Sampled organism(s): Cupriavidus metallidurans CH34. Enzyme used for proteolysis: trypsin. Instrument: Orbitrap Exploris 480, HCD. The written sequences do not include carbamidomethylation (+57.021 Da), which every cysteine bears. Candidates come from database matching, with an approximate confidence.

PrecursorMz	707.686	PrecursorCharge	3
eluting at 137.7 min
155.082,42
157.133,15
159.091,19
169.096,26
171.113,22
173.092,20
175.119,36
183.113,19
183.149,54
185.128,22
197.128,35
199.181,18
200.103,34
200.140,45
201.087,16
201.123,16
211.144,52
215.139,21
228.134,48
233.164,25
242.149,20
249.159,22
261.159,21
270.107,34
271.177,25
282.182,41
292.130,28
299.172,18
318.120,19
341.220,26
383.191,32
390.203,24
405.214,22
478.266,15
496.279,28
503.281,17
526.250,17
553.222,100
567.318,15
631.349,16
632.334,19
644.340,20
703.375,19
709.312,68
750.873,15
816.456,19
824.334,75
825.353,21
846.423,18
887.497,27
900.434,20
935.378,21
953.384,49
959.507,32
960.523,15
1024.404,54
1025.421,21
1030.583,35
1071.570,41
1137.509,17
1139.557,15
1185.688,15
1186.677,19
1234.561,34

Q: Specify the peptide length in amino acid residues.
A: 20 residues in total.

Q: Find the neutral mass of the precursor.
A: Taking the proton mass 1.00728 off the m/z and then multiplying by 3 gives 2120.036 Da.

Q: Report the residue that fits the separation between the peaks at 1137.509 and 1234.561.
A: The distance between the peaks is 97.052, which fits the residue mass of proline (P), 97.053.

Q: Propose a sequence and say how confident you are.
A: AGAVYQLLAPLAEN(+0.98)GVSMCR - 99%

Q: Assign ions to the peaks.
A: y1 = 175.119, b3 = 200.103, int. GAV = 228.134, a4 = 271.177, int. LAP = 282.182, b4 = 299.172, y2-NH3 = 318.120, int. YQL = 405.214, int. PLAEN(+0.98) = 526.250, y4 = 553.222, b7 = 703.375, y6 = 709.312, b8 = 816.456, y7 = 824.334, b9 = 887.497, y8-H2O = 935.378, y8 = 953.384, y9 = 1024.404, y10 = 1137.509, y11 = 1234.561

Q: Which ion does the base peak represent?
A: For m/z 553.222, the assignment is y4: the last 4 residues (SMCR), charge 1+.

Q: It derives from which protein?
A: Bifunctional chorismate mutase/prephenate dehydratase (pheA, Q1LQH4), residues 316 to 335.

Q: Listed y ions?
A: y1, y4, y6, y7, y8, y9, y10 and y11.